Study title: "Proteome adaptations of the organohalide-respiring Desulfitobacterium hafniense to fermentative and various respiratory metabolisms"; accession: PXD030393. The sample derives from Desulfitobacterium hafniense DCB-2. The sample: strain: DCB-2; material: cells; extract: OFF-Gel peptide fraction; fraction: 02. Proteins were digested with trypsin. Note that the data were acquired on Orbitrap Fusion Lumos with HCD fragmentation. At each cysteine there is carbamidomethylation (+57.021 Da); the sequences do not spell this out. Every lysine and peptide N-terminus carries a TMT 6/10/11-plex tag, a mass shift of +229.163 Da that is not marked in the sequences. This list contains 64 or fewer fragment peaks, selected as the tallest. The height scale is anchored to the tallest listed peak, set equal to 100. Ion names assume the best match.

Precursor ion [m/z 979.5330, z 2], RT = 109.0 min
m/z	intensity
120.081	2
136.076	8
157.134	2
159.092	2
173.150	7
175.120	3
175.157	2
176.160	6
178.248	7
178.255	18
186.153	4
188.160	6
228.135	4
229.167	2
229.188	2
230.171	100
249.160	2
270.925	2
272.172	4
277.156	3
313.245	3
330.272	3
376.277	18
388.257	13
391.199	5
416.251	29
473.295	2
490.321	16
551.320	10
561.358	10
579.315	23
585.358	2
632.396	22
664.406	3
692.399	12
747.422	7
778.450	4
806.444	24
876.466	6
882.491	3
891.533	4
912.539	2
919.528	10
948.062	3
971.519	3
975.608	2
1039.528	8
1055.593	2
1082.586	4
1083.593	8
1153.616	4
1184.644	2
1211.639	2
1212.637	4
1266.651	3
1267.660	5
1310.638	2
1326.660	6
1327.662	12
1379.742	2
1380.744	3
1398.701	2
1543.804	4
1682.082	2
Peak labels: intact tag at 230.171, b1 at 416.251, b4 at 806.444, b2 at 579.315, y4 at 632.396, y1 at 376.277, y2 at 490.321, a1 at 388.257, b3 at 692.399, b5 at 919.528, a2 at 551.320, y3 at 561.358, y7 at 1039.528, Imm-Y at 136.076, y5 at 747.422, b8 at 1326.660, y6 at 876.466, internal-YLN at 391.199, y9 isotope at 1267.660, a4 at 778.450, b6 at 1082.586, a5 at 891.533, internal-LN at 228.135, a3 at 664.406, internal-YL at 277.156, y10 isotope at 1380.744, y9 at 1266.651, Imm-W at 159.092, y10 at 1379.742, y2-NH3 at 473.295, b7 at 1211.639, internal-YL-CO at 249.160
Proposed sequence: WYLNLYEDAANK (confidence 0.99)
Molecular formula: C86[13C]8H138N18[15N]2O25; Calculated monoisotopic mass: 1957.0351 Da; Precursor mass error: +8.3 ppm; Matched intensity: 74%; Cleavages seen: 11 of 11; Protein's organism: Desulfitobacterium hafniense; Residues the ladder does not order: none